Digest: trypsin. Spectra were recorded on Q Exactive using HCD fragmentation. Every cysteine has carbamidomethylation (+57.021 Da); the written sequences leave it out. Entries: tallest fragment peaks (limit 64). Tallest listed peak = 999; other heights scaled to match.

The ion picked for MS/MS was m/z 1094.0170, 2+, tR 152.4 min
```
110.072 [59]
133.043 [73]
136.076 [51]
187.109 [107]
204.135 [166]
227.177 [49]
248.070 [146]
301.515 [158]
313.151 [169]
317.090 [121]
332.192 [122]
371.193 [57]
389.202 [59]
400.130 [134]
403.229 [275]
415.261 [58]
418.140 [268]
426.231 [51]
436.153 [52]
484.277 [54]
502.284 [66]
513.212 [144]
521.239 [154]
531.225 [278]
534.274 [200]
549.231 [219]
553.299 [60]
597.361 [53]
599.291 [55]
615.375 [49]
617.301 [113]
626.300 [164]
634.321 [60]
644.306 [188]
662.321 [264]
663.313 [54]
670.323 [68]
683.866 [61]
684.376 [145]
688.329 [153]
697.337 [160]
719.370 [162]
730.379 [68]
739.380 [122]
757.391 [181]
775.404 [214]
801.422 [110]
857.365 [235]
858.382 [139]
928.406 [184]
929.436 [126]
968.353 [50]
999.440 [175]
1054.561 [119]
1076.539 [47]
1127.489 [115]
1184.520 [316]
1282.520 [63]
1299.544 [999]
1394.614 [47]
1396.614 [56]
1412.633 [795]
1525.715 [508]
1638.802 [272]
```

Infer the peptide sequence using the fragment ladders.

From precursor m/z 1094.0170 and charge 2+, the neutral mass comes to 2186.019 Da.

The y series is read from the C-terminus and starts from water plus a proton (19.018):
y2 204.135: +185.117 = a gap consistent with G + K
y3 332.192: +128.057 = Q
y4 403.229: +71.037 = A
y5 534.274: +131.045 = M
y6 697.337: +163.063 = Y
y7 857.365: +160.028 = C(+57.02)
y8 928.406: +71.041 = A
y9 999.440: +71.034 = A
y10 1127.489: +128.049 = Q
y11 1184.520: +57.031 = G
y12 1299.544: +115.024 = perhaps D
y13 1412.633: +113.089 = L/I
y14 1525.715: +113.082 = L/I
y15 1638.802: +113.087 = L/I
Step from the last y ion to MH+: 548.22 = a stretch that the mass alone does not identify

b series, read from the N-terminus, beginning at a proton (1.007):
b2 248.070: +247.063 = a gap consistent with C(+57.02) + S
b4 436.153: +188.083 = a gap consistent with S + T
b5 549.231: +113.078 = L/I
b6 662.321: +113.090 = L/I
b7 775.404: +113.083 = L/I

Sequence with mass gaps: <gap 247.063><gap 188.083>LLLL<gap 115.024>GQAACYMAQ<gap 185.117>. L = Leu or Ile.

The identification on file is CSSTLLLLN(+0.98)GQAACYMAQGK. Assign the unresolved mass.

C(+57.02)S accounts for the 247.063 gap (calc. 247.063).
ST accounts for the 188.083 gap (calc. 188.080).
N(+0.98) accounts for the 115.024 gap (calc. 115.027).
GK accounts for the 185.117 gap (calc. 185.116).
Total: 2186.017 Da calculated, 2186.019 Da from the precursor.

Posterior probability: 0.99
Labelled peaks: 204.135 -> y2 | 332.192 -> y3 | 403.229 -> y4 | 534.274 -> y5 | 697.337 -> y6 | 857.365 -> y7 | 928.406 -> y8 | 999.440 -> y9 | 1127.489 -> y10 | 1184.520 -> y11 | 1299.544 -> y12 | 1412.633 -> y13 | 1525.715 -> y14 | 1638.802 -> y15 | 248.070 -> b2 | 436.153 -> b4 | 549.231 -> b5 | 662.321 -> b6 | 775.404 -> b7 | 187.109 -> y2-NH3 | 1282.520 -> y12-NH3 | 317.090 -> b3-H2O | 418.140 -> b4-H2O | 531.225 -> b5-H2O | 644.306 -> b6-H2O | 757.391 -> b7-H2O | 133.043 -> a1 | 521.239 -> a5 | 634.321 -> a6 | 227.177 -> internal LL | 389.202 -> internal SSTL | 136.076 -> Y immonium